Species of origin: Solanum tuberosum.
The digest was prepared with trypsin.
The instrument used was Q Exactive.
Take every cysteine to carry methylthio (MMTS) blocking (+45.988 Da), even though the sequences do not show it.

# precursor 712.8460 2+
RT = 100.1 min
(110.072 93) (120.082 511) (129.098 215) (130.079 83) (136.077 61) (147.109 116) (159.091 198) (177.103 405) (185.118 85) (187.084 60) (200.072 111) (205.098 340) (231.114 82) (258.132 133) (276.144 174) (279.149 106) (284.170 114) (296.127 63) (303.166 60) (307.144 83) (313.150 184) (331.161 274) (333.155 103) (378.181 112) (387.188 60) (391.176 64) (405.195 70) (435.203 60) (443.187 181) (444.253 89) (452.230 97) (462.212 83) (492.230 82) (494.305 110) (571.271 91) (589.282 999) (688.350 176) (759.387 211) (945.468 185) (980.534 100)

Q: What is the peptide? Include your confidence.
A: GFAGFWAVPSEEK
Match probability: 0.99
Next best: none

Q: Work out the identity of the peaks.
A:
  120.082 F immonium
  159.091 W immonium
  177.103 a2
  187.084 b2-H2O
  205.098 b2
  333.155 b4
  387.188 y3-H2O
  391.176 internal GFW
  405.195 y3
  462.212 b5-H2O
  492.230 y4
  571.271 y5-H2O
  589.282 y5
  688.350 y6
  759.387 y7
  945.468 y8

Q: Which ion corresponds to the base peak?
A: The ion at m/z 589.282 is y5, corresponding to the last 5 residues (PSEEK), charge 1+.

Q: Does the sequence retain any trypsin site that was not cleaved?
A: None.